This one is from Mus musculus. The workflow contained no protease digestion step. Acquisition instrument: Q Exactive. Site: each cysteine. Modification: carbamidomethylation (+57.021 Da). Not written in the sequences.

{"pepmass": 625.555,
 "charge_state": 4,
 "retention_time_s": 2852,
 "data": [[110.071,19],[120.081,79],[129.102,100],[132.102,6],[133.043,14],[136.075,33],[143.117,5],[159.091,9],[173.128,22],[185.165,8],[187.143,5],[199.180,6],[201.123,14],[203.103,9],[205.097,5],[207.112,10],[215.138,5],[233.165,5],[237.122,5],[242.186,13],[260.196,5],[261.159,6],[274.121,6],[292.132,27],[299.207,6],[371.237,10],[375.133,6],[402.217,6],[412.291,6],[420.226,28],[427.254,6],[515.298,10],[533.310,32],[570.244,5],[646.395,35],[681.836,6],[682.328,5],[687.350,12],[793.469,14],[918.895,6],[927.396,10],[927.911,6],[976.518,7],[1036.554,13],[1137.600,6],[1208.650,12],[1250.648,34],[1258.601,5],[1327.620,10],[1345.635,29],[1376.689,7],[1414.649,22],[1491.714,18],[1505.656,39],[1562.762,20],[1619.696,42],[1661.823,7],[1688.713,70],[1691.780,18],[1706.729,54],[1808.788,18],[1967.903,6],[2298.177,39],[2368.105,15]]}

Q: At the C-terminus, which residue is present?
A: L/I = leucine or isoleucine.

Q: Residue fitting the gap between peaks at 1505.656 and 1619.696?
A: The match is asparagine (N): gap 114.040, residue mass 114.043.

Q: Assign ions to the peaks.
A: 120.081 [immonium F]; 1688.713 [b(15)-H2O]; 1706.729 [b(15)]; 1619.696 [b(14)]; 1505.656 [b(13)]; 646.395 [y(5)]; 533.310 [y(4)]; 1345.635 [b(12)]; 420.226 [y(3)]; 292.132 [y(2)]; 2368.105 [b(20)]; 133.043 [immonium C(cam)]; 793.469 [y(6)]; 242.186 [int. KL]; 687.350 [b(6)]; 1327.620 [b(12)-H2O]; 515.298 [y(4)-H2O]; 927.396 [b(16)++]; 976.518 [y(8)-H2O]; 132.102 [y(1)]; 261.159 [int. FL]; 918.895 [b(16)-NH3++]; 402.217 [y(3)-H2O]; 299.207 [b(3)]; 412.291 [b(4)]; 274.121 [y(2)-H2O]; 1258.601 [b(11)]; 143.117 [a(2)]; 233.165 [int. FL-CO]

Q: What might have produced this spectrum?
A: IGKLCDCPRGTSCNSFLLKCL
Match probability: 98%